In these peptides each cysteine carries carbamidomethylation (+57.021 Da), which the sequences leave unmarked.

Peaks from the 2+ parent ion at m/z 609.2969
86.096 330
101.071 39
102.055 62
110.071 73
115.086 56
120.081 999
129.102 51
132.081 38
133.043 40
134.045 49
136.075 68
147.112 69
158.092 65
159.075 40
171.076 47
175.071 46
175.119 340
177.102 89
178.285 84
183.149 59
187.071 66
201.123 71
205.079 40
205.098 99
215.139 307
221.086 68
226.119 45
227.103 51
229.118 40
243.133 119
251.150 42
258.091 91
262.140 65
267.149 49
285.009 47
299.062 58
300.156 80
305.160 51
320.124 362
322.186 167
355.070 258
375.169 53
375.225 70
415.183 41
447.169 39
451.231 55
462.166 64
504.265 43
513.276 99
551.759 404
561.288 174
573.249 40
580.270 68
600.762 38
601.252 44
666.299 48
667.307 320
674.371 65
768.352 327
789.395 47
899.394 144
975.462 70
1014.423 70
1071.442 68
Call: LEGEDLGELDK - near certain
Mods: none
Precursor error: -2.5 ppm
Cleavages seen: 9 of 10
From protein: Calsyntenin-1 (CLSTN1, O94985)
Position in protein: 590-600
Observed mass: 1216.579 Da
Order not fixed by the main ion series: L1-E2
Annotation:
imm L/I	86.10
imm E	102.06
y(1)-H2O	129.10
y(1)	147.11
a(2)	215.14
b(2)	243.13
y(2)	262.14
b(3)	300.16
y(3)	375.23
y(4)	504.27
y(5)	561.29
y(6)	674.37
y(7)	789.40
y(9)	975.46

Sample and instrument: The analysed material came from Homo sapiens. Sample details: material: conditioned medium; strain: follower subpopulation. Cleavage enzyme: trypsin. Spectra from Thermo Orbitrap Fusion Lumos Tribrid, fragmentation method HCD.